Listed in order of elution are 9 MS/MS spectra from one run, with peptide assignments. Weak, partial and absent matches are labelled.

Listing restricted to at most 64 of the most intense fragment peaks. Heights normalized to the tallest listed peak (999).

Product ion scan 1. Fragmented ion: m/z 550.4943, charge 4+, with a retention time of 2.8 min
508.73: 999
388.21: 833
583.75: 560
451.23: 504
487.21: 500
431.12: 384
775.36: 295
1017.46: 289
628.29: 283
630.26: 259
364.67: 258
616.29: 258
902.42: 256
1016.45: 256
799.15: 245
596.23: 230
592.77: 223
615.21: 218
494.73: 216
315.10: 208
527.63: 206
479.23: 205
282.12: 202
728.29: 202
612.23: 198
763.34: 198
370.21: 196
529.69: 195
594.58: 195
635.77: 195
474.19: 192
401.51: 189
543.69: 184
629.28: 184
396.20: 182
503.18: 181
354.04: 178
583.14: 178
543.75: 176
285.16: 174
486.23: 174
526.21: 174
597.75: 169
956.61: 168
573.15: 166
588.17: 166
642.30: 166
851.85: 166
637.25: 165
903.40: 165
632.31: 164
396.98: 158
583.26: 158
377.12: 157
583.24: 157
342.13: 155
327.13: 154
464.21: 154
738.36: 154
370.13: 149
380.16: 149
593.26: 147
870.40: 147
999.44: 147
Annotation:
y4 388.21
y7 628.29
y10 999.44
y11²⁺ 543.75
b5 479.23
b6 616.29
b9 902.42
b10 1016.45
b10²⁺ 508.73
y4-H2O 370.21
y8-H2O 738.36
y12-H2O²⁺ 583.26
y12-NH3²⁺ 583.75
b10 M+1 1017.46
Top candidate: GGQVHHGTQNPSQDQGNS(-18.01)PSGK (prob. 20%); alternatively GGQVHHGTQNPS(-18.01)QDQGNSPSGK (prob. 5%); alternatively GGQVHHGTQNPSQD(-18.01)QGNSPSGK (prob. 5%)
Too few site-determining ions to place the modification firmly.

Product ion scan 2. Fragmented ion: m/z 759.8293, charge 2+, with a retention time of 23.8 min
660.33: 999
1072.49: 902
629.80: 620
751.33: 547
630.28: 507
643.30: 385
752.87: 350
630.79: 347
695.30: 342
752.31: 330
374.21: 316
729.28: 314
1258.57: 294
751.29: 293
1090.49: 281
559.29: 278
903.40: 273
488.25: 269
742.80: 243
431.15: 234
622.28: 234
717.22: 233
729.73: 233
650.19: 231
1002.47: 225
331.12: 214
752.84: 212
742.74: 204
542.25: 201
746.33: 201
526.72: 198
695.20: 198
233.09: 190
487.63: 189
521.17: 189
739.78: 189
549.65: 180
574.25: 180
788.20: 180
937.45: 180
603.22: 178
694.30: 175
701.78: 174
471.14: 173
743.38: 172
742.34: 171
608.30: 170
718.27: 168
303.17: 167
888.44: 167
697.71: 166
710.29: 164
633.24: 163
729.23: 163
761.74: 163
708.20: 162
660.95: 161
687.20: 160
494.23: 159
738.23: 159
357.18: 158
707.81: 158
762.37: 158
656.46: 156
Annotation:
y2 303.17
y3 374.21
y4 488.25
y5 559.29
y6 660.33
y8 888.44
y10 1072.49
y11 1258.57
y11²⁺ 629.80
y12²⁺ 694.30
y5-NH3 542.25
y6-NH3 643.30
a2 233.09
p-NH3²⁺ 751.33
Top candidate: MEWSN(-17.03)EVTANAQR (prob. 60%)

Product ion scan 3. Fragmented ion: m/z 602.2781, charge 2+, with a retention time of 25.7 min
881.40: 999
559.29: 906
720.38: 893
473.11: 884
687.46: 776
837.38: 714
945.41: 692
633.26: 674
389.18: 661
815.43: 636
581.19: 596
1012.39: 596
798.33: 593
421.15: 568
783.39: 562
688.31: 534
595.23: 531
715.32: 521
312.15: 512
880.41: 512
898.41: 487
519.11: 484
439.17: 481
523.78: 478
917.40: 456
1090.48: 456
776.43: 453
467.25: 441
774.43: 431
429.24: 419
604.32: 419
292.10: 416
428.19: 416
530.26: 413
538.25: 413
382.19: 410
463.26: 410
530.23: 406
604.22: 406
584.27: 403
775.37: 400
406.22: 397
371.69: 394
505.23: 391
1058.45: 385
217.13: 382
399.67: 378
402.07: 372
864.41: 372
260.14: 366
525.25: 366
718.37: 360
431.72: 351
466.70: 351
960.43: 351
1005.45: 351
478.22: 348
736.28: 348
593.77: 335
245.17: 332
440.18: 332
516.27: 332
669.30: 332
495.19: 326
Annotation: nothing assigned
Top candidate: unknown

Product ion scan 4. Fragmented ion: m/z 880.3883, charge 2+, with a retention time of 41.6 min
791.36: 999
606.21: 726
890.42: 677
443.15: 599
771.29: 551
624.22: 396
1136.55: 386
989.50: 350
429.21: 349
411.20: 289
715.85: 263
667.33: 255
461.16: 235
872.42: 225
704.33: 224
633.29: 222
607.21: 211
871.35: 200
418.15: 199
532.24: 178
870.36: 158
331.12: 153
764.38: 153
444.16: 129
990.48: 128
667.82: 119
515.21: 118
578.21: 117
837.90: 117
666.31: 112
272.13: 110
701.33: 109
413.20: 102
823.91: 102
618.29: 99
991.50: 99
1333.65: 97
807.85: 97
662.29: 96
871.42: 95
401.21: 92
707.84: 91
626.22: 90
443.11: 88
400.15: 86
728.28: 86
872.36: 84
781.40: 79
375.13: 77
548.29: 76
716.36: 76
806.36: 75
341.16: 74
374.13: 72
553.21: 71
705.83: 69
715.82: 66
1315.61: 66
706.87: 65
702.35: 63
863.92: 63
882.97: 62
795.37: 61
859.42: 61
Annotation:
y4 532.24
y5 633.29
y6 704.33
y7 791.36
y8 890.42
y9 989.50
y10 1136.55
b3 374.13
b4 461.16
b5 624.22
b6 771.29
b7 870.36
y2-NH3 272.13
y4-NH3 515.21
y8-H2O 872.42
y14-H2O²⁺ 806.36
b4-H2O 443.15
b5-H2O 606.21
b5-NH3 607.21
int(QDS) 331.12
Top candidate: (+43.01)-SQDSYFVVSATNENR (prob. 90%)
Modified residues: carbamylation on the N-terminus; Monoisotopic mass: 1758.7809 Da; Cleavages seen: 9 of 14; Residues whose order the peaks leave open: S1-D3, N12-R15

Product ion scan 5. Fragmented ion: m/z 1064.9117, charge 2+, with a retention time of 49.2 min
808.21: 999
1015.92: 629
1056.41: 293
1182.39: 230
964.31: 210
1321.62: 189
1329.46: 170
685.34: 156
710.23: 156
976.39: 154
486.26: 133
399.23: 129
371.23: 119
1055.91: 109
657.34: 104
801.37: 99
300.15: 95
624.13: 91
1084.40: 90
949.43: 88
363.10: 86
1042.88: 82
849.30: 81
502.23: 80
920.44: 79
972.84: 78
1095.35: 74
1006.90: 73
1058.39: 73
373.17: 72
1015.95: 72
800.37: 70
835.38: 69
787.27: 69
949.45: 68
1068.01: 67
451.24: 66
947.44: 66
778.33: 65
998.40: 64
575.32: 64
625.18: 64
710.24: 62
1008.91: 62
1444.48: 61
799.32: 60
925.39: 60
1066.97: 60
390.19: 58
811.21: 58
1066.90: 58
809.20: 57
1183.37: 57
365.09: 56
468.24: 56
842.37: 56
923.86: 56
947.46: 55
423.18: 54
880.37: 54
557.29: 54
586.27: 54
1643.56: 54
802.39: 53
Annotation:
y4 624.13
y6 808.21
y7 964.31
y8 1095.35
y9 1182.39
y10 1329.46
y11 1444.48
y13 1643.56
y16²⁺ 972.84
b3 300.15
b4 399.23
b5 486.26
b6 557.29
b7 685.34
b8 800.37
b9 947.44
b12 1321.62
y6-H3PO4 710.24
y9-H3PO4 1084.40
y16-H3PO4²⁺ 923.86
b5-H2O 468.24
a4 371.23
p-H3PO4²⁺ 1015.92
p-H2O²⁺ 1055.91
p-NH3²⁺ 1056.41
int(ADVS) 373.17
Top candidate: LADVSAQDFSMRPSYS(+79.97)DC(+57.02) (prob. 65%); alternatively LADVSAQDFSMRPS(+79.97)YSDC(+57.02) (prob. 20%); alternatively LADVSAQDFSMRPSY(+79.97)SDC(+57.02) (prob. 10%)
Too few site-determining ions to place the modification firmly.

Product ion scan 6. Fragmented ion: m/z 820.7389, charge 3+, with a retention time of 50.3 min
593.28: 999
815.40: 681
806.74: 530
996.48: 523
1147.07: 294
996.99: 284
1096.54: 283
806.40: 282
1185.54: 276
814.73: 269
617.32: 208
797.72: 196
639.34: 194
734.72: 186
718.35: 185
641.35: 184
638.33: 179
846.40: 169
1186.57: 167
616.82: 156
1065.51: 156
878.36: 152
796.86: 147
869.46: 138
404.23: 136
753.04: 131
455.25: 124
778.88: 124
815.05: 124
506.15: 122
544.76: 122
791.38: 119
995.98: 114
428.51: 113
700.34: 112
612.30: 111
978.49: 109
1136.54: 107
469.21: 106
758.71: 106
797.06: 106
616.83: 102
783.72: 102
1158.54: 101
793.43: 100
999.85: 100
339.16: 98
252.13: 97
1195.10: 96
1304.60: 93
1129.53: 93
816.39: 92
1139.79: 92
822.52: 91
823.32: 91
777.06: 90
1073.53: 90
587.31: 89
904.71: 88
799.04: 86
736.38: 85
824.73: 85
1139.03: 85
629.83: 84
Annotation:
y6 718.35
y9²⁺ 544.76
y10²⁺ 593.28
y16²⁺ 995.98
y20²⁺ 1195.10
b11²⁺ 638.33
y6-H2O 700.34
y20-NH3²⁺ 1186.57
b3-H2O 252.13
b4-H2O 339.16
p-H2O³⁺ 814.73
Top candidate: APTSIK(+43.01)EVYKDPPLC(+57.02)AWEANK (prob. 35%)

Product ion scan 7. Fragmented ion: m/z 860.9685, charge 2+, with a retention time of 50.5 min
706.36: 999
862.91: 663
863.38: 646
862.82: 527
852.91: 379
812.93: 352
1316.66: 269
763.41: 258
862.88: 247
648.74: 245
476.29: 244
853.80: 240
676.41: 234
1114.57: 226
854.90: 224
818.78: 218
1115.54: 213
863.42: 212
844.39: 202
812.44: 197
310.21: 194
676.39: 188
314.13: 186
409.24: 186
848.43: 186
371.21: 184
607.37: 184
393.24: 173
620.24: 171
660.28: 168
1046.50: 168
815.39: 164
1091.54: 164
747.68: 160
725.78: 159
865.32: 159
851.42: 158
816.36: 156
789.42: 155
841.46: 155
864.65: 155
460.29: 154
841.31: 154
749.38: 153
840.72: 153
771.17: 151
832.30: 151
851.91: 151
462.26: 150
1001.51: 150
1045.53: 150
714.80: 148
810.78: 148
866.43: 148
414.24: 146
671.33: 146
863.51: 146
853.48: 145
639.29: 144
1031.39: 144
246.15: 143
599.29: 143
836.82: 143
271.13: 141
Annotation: nothing assigned
Top candidate: no confident match

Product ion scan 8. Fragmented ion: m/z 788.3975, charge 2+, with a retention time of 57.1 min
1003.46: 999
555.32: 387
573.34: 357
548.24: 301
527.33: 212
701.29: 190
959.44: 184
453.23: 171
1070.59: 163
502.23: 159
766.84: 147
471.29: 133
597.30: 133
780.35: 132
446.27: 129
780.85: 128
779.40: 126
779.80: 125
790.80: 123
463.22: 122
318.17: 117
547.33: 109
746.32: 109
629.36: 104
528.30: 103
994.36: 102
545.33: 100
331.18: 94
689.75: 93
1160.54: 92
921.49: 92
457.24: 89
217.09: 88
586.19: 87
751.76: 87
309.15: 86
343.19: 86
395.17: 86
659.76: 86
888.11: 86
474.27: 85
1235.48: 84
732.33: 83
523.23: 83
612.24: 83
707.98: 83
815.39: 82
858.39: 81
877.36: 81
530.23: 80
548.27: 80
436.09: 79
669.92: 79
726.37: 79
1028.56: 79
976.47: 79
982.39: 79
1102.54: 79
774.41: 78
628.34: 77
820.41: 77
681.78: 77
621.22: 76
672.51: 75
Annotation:
y5 548.24
y10 1003.46
y10²⁺ 502.23
y11 1102.54
b5 474.27
b6 573.34
b11 1028.56
y5-H2O 530.23
b6-H2O 555.32
a5 446.27
p-H2O²⁺ 779.40
Top candidate: GVLFGVPGAFT(-18.01)PGC(+57.02)SK (prob. 30%)

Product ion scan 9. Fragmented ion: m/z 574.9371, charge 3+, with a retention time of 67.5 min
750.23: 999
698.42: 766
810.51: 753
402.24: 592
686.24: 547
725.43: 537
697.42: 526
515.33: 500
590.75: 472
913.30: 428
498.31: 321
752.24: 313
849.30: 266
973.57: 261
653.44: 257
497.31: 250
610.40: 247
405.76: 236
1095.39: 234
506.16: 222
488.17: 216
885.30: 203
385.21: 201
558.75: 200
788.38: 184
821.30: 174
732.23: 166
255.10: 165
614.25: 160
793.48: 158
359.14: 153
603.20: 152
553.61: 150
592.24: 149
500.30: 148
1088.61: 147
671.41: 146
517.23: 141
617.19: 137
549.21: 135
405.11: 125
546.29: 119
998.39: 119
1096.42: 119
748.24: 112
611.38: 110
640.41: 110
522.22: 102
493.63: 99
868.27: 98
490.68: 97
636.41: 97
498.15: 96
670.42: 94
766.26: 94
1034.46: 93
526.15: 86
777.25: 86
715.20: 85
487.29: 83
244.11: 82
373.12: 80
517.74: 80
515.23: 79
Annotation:
y3 402.24
y4 515.33
y6 697.42
y7 810.51
y7²⁺ 405.76
y8 973.57
y8²⁺ 487.29
y9 1088.61
y13²⁺ 788.38
b3 405.11
b4 506.16
b6 750.23
b7 913.30
b9 1095.39
y3-NH3 385.21
y4-H2O 497.31
y4-NH3 498.31
y5-NH3 611.38
y7-NH3 793.48
b5-H2O 617.19
b6-CH4SO 686.24
b6-H2O 732.23
b7-CH4SO 849.30
a7 885.30
p-CH4SO³⁺ 553.61
int(PC(+57.02)TE) 488.17
int(PC(+57.02)TEDY) 766.26
Top candidate: M(+15.99)PC(+57.02)TEDYLS(-18.01)LILNR (prob. 80%)

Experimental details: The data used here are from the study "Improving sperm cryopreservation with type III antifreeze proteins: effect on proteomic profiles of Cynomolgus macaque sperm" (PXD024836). Conditions of this sample: organism: Macaca fascicularis; material: sperm. Enzyme used for proteolysis: trypsin. Instrument: timsTOF Pro.